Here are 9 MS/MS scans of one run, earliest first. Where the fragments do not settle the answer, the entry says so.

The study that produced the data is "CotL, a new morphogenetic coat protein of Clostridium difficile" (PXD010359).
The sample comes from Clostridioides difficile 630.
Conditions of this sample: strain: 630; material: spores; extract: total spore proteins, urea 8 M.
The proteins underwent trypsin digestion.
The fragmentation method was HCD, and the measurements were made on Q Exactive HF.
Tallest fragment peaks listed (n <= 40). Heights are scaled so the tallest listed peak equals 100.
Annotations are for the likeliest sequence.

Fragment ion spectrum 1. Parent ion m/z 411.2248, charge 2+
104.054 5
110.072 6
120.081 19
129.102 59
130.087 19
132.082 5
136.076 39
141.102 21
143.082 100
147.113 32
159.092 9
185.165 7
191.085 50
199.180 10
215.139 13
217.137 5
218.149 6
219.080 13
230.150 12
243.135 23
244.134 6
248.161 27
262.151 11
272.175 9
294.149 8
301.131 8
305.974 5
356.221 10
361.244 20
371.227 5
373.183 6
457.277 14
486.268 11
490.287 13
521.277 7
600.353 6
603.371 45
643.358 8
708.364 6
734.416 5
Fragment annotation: 104.054 (immonium M), 129.102 (y1-H2O), 130.087 (y1-NH3), 147.113 (y1), 191.085 (a2), 219.080 (b2), 230.150 (y2-H2O), 248.161 (y2), 356.221 (LEL internal), 361.244 (y3), 490.287 (y4), 603.371 (y5), 734.416 (y6)
Rank 1: SMLELTK [98%]
Precursor mass error: -1.7 ppm
Cleavages seen: 6 of 6
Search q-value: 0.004
Precursor neutral mass: 820.435 Da

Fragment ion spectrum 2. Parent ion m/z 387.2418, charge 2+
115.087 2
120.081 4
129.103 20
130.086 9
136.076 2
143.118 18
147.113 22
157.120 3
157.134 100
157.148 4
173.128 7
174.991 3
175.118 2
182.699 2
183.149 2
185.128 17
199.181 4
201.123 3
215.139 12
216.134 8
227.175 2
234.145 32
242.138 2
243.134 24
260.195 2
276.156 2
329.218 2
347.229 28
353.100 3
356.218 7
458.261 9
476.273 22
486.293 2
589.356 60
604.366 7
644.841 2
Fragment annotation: 129.103 (y1-H2O), 130.086 (y1-NH3), 147.113 (y1), 157.134 (a2), 173.128 (LS-CO internal), 185.128 (b2), 199.181 (II-CO internal), 201.123 (LS internal), 215.139 (IE-CO internal), 216.134 (y2-H2O), 227.175 (II internal), 234.145 (y2), 243.134 (IE internal), 329.218 (y3-H2O), 347.229 (y3), 356.218 (IIE internal), 458.261 (y4-H2O), 476.273 (y4), 589.356 (y5)
Rank 1: AIIELSK [90%]
Precursor mass error: -0.5 ppm
Cleavages seen: 5 of 6
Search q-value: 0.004
Precursor neutral mass: 772.469 Da

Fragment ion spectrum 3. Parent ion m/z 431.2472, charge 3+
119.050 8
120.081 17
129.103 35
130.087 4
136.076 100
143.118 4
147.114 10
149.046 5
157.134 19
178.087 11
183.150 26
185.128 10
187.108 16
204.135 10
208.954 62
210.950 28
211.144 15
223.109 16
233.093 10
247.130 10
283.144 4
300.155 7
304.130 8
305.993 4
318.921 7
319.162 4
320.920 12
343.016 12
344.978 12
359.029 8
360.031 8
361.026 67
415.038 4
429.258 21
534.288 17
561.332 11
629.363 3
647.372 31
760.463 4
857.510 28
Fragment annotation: 129.103 (y1-H2O), 130.087 (y1-NH3), 136.076 (immonium Y), 147.114 (y1), 157.134 (AI-CO internal), 183.150 (IP-CO internal), 185.128 (AI internal), 187.108 (y2-NH3), 204.135 (y2), 211.144 (IP internal), 223.109 (a2), 233.093 (b2-H2O), 304.130 (b3-H2O), 319.162 (y3), 429.258 (y8(2+)), 534.288 (y5), 629.363 (y6-H2O), 647.372 (y6), 760.463 (y7), 857.510 (y8)
Rank 1: YSAIPIISKDGK [99%]
Precursor mass error: +1.1 ppm
Cleavages seen: 7 of 11
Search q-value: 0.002
Precursor neutral mass: 1290.720 Da

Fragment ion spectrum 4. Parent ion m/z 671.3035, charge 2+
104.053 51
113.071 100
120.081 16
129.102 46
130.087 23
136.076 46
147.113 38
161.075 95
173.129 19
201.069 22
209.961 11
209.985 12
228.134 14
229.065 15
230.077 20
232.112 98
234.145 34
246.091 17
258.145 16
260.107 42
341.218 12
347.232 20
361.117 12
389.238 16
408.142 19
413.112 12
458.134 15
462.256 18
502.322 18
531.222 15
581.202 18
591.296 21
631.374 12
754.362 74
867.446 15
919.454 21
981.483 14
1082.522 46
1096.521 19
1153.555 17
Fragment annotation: no ion series assigned
Rank 1: no reliable match
Precursor neutral mass: 1340.592 Da

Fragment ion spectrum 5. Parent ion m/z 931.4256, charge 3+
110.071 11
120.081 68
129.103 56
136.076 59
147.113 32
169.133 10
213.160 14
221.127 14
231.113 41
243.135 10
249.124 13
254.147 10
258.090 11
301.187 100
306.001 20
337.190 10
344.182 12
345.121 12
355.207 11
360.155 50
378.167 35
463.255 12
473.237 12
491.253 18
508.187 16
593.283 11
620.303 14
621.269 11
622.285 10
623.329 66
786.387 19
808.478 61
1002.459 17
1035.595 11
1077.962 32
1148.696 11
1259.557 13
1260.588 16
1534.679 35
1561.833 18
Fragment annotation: 110.071 (immonium H), 120.081 (immonium F), 129.103 (y1-H2O), 136.076 (immonium Y), 147.113 (y1), 221.127 (a2), 231.113 (b2-H2O), 243.135 (EL internal), 249.124 (b2), 258.090 (PC[Carbamidomethyl] internal), 344.182 (TEL internal), 345.121 (PC[Carbamidomethyl]S internal), 355.207 (y3), 360.155 (b3-H2O), 378.167 (b3), 463.255 (a4), 473.237 (b4-H2O), 491.253 (b4), 508.187 (PC[Carbamidomethyl]SY internal), 620.303 (b5-H2O), 621.269 (y12-H2O(2+)), 623.329 (y6), 786.387 (y7), 1002.459 (y9), 1077.962 (y20(2+)), 1259.557 (y12), 1534.679 (y15)
Rank 1: FTELFPC[Carbamidomethyl]SYISSTGAETDYPGNHAK [90%]
Precursor mass error: +4.1 ppm
Cleavages seen: 11 of 24
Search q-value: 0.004
Precursor neutral mass: 2791.255 Da

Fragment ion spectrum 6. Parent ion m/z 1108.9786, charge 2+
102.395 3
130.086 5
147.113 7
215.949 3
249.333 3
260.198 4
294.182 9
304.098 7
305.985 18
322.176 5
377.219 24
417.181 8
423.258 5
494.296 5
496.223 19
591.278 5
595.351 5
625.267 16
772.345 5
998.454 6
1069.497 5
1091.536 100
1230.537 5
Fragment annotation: no ion series assigned
Rank 1: none found
Precursor neutral mass: 2215.943 Da

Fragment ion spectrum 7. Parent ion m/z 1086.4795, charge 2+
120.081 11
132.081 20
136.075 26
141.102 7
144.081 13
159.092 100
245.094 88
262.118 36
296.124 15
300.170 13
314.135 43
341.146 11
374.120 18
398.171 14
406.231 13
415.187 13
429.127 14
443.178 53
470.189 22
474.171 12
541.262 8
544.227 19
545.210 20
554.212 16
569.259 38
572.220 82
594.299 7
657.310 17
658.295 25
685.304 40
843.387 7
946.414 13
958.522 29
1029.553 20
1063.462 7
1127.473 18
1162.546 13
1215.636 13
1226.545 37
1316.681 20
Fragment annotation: 136.075 (immonium Y), 159.092 (immonium W), 262.118 (y2), 296.124 (PTD-H2O internal), 314.135 (PTD internal), 341.146 (PEN internal), 374.120 (DEE internal), 398.171 (AYY internal), 443.178 (PTDE internal), 470.189 (PENE internal), 474.171 (YYM[Oxidation] internal), 545.210 (AYYM[Oxidation] internal), 569.259 (PENEV internal), 572.220 (PTDEE internal), 658.295 (b5), 685.304 (PTDEEL internal), 946.414 (y8), 1127.473 (b9), 1162.546 (b10-CH4SO), 1226.545 (b10)
Rank 1: IAYYM[Oxidation]PENEVPTDEELWG [60%]; or other [40%]
Precursor neutral mass: 2170.944 Da

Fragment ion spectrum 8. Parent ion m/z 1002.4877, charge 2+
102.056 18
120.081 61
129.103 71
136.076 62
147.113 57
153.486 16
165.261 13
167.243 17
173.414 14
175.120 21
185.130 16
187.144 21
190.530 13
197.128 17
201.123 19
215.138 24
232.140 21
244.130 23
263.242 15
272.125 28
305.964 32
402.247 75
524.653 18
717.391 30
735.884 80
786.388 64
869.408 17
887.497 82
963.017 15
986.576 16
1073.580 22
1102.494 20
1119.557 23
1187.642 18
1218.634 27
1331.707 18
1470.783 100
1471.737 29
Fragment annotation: 102.056 (immonium E), 120.081 (immonium F), 175.120 (y1), 201.123 (LS internal), 232.140 (y2), 244.130 (a3), 272.125 (b3), 402.247 (y4), 717.391 (y7), 735.884 (y15(2+)), 887.497 (y9), 986.576 (y10), 1187.642 (y12)
Rank 1: DGVFDPGENSVGLSIDGIGR [99%]
Precursor mass error: +0.6 ppm
Cleavages seen: 9 of 19
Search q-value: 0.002
Precursor neutral mass: 2002.961 Da

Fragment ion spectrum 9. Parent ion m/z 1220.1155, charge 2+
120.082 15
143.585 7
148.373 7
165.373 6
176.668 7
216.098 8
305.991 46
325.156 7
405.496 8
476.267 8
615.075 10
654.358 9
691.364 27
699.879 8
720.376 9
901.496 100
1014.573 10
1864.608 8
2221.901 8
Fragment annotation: 120.082 (immonium F), 216.098 (NT internal), 476.267 (y4), 691.364 (y6), 901.496 (y8), 1014.573 (y9)
Rank 1: GVFANYNTYTFFIPISQLDTK [60%]; or other [40%]
Precursor neutral mass: 2438.216 Da